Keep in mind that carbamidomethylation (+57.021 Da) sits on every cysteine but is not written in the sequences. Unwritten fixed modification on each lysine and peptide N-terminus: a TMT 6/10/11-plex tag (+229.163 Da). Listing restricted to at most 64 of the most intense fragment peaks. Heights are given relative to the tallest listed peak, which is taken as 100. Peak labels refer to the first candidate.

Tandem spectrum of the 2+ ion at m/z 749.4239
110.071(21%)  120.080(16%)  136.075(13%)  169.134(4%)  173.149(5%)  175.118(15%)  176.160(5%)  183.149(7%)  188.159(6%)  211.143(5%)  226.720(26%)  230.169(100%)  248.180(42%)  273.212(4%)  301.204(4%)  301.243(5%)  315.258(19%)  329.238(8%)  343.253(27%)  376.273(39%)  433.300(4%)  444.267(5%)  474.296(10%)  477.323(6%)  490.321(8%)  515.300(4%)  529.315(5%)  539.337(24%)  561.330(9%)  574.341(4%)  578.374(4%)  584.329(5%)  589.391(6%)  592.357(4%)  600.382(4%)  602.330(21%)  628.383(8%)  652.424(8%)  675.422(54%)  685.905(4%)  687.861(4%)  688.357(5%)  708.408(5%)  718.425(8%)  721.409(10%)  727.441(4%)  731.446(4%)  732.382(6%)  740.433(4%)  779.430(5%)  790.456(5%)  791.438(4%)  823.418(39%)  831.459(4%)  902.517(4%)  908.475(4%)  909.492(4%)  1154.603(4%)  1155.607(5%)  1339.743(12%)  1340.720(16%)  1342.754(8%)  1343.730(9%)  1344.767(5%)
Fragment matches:
376.273 y1 +K
477.323 y2 +T
578.374 y3 +T
675.422 y4 +P
790.456 y5 +D
1155.607 y8 +MSF
343.253 b1 +L
474.296 b2 +M
561.330 b3 +S
708.408 b4 +F
823.418 b5 +D
315.258 a1
740.433 precursor-H2O 2+
120.080 immonium F
230.169 whole tag
Candidate: LMSFDPTTK
How sure: 0.90
Not ruled out: none
Molecular formula: C62[13C]8H114N12[15N]2O19S; Intensity explained: 46%; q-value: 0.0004

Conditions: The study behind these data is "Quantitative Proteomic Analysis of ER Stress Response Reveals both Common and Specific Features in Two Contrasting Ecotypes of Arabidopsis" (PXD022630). This one is from Arabidopsis thaliana. Sample conditions: material: whole seedlings. Digestion was done with trypsin. MS/MS on Q Exactive, fragmentation by HCD.